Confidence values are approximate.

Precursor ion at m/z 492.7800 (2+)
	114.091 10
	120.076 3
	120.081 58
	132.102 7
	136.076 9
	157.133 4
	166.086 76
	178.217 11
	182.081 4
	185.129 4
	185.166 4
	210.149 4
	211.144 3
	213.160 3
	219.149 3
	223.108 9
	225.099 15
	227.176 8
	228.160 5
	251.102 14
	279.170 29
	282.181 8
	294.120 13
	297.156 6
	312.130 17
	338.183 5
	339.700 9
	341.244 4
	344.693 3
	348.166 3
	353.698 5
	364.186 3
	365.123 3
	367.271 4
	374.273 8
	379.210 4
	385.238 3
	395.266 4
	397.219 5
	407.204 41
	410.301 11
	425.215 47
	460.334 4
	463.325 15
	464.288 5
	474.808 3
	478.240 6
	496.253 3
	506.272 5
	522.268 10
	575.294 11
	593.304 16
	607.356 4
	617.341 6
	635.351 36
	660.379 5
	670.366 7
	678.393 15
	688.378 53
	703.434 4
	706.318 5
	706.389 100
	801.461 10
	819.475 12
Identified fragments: {"120.081": "imm F", "157.133": "internal LA-CO", "166.086": "y1", "185.129": "internal LA", "211.144": "internal IP", "225.099": "b2", "279.170": "y2", "282.181": "internal PLA", "294.120": "b3-H2O", "312.130": "b3", "338.183": "internal HSI", "344.693": "b7-H2O(2+)", "353.698": "b7(2+)", "395.266": "internal IPLA", "397.219": "a4", "407.204": "b4-H2O", "425.215": "b4", "522.268": "b5", "607.356": "a6", "617.341": "b6-H2O", "635.351": "b6", "678.393": "a7", "688.378": "b7-H2O", "706.389": "b7", "801.461": "b8-H2O", "819.475": "b8"}
Ranking:
1. SHSIPLAIF, 99%
Chemical formula: C47H73N11O12; Error: +1.5 ppm; Matched intensity: 71%; Cleavages seen: 7 of 8; From protein: Glycolipid transfer protein domain-containing protein 2 (GLTPD2, A6NH11); Measured neutral mass: 983.545 Da

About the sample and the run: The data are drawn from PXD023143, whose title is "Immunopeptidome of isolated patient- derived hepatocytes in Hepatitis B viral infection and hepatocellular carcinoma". Sampled organism(s): Homo sapiens. Experimental condition: extract: HLA-I bound peptides (immunoprecipitation). The peptides under study were measured in the absence of a protease digestion step. Fragmentation: HCD; instrument: Orbitrap Fusion Lumos.